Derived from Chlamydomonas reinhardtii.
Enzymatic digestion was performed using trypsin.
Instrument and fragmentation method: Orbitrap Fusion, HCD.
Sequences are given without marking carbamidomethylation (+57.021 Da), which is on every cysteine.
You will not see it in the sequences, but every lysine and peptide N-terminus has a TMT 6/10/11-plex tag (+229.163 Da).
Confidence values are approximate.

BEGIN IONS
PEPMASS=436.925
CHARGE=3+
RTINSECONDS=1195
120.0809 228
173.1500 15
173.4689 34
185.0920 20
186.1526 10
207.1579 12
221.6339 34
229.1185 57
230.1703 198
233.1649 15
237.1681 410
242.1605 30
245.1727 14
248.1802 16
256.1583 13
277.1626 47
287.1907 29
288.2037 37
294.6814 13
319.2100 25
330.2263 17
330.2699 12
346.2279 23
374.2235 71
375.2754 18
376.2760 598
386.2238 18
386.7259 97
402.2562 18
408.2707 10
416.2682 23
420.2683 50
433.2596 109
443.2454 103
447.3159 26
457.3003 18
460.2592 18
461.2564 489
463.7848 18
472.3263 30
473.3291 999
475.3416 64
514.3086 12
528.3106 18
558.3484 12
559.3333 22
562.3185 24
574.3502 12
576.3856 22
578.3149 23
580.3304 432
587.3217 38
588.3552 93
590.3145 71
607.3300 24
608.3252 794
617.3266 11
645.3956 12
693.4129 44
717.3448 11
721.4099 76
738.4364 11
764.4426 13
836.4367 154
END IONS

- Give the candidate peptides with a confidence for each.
  GSSFLDPK [99%]

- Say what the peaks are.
    473.3291 y2+
  608.3252 b4+
  376.2760 y1+
  461.2564 b3+
  580.3304 a4+
  237.1681 y2++
  120.0809 Imm-F
  230.1703 intact tag
  836.4367 b6+
  433.2596 a3+
  443.2454 b3-H2O+
  588.3552 y3+
  721.4099 b5+
  590.3145 b4-H2O+
  374.2235 b2+
  229.1185 internal LD
  693.4129 a5+
  287.1907 b1+
  346.2279 a2+
  294.6814 y3++

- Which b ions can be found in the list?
  b1, b2, b3, b4, b5 and b6.

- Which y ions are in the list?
  y1, y2 and y3.

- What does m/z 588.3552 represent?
  At m/z 588.3552: y3+, corresponding to the last 3 residues (DPK), charge 1+.